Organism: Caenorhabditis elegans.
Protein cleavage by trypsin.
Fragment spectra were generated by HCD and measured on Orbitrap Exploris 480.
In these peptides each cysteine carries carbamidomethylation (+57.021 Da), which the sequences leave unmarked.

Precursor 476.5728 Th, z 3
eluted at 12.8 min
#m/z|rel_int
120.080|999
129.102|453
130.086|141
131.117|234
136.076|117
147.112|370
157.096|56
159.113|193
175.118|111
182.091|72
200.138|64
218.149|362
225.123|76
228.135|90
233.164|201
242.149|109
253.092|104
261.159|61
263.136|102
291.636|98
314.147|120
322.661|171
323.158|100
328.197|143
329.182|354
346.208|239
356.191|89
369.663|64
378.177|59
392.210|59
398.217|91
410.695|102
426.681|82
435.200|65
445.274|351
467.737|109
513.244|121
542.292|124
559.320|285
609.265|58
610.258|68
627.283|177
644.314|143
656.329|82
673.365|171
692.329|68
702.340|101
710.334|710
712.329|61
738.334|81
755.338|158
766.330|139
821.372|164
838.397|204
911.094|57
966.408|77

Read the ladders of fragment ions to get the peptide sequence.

The 3+ precursor at m/z 476.5728 corresponds to a neutral mass of 1426.697 Da.

y ions, from the C-terminus, starting at water plus a proton (19.018):
y1 147.112: +128.094 = K
y2 218.149: +71.037 = A
y3 346.208: +128.059 = Q
y4 445.274: +99.066 = V
y5 559.320: +114.046 = N
y6 673.365: +114.045 = N
Remainder from the last y ion to MH+: 754.34 = a stretch of undetermined residues

b ladder from the N-terminus, baseline proton = 1.007:
b2 261.159: +260.152 = a gap, perhaps F + L/I
b3 398.217: +137.058 = H
b4 513.244: +115.027 = D
b5 627.283: +114.039 = N
b6 755.338: +128.055 = Q

These steps get as far as {260.152}HDNQNNVQAK, leaving the gaps open.

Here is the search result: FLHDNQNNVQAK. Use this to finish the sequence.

260.152 Da is FL, whose residues add up to 260.152.
The peptide's calculated mass is 1426.695 Da.

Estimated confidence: 0.99
Peaks accounted for: 147.112 [y1], 218.149 [y2], 346.208 [y3], 445.274 [y4], 559.320 [y5], 673.365 [y6], 261.159 [b2], 398.217 [b3], 513.244 [b4], 627.283 [b5], 314.147 [b5^2], 755.338 [b6], 378.177 [b6^2], 435.200 [b7^2], 129.102 [y1-18], 130.086 [y1-17], 200.138 [y2-18], 328.197 [y3-18], 329.182 [y3-17], 542.292 [y5-17], 656.329 [y6-17], 610.258 [b5-17], 369.663 [b6-17^2], 426.681 [b7-17^2], 966.408 [b8-17], 233.164 [a2], 228.135 [VQ internal], 253.092 [HD internal], 120.080 [Imm-F]